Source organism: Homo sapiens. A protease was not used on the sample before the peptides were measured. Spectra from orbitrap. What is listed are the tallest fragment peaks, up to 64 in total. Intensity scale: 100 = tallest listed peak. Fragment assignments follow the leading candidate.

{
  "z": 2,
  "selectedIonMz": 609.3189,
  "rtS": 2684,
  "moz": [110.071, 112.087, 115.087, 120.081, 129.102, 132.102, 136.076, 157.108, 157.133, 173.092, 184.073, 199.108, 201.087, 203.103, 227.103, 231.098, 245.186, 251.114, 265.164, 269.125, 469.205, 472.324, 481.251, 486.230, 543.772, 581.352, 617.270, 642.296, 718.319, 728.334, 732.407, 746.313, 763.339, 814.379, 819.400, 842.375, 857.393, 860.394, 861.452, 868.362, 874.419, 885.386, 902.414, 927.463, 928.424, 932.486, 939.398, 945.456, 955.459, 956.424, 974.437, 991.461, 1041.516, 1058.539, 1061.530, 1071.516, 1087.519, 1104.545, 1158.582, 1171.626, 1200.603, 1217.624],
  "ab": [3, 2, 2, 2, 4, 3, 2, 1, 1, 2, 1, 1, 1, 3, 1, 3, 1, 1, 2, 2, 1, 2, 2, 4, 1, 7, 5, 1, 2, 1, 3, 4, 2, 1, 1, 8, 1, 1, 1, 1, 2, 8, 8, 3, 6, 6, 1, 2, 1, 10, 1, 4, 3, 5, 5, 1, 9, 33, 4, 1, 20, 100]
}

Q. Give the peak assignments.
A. y1 (132.102); y2 (245.186); y4 (472.324); y6 (732.407); y7 (861.452); y8 (932.486); y9 (1061.530); b4 (486.230); b5 (617.270); b6 (746.313); b7 (902.414); b9^2+ (543.772); b2-17 (269.125); b4-17 (469.205); b7-17 (885.386); b8-17 (956.424); a6 (718.319); a7 (874.419); parent (1217.624); Imm-R-17 (112.087)

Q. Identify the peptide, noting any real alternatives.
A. REAEMERALL
How sure: firm
Alternatives: none in contention

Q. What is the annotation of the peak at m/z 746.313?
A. The signal at m/z 746.313 corresponds to b6, namely the first 6 residues (REAEME), charge 1+.

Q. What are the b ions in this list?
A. b4, b5, b6, b7 and b9.

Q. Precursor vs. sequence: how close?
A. Theoretical m/z = 609.3190, thus error = -0.1 ppm.

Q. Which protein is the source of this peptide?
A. Pleckstrin homology-like domain family B member 1 (PHLDB1, Q86UU1), residues 746 to 755.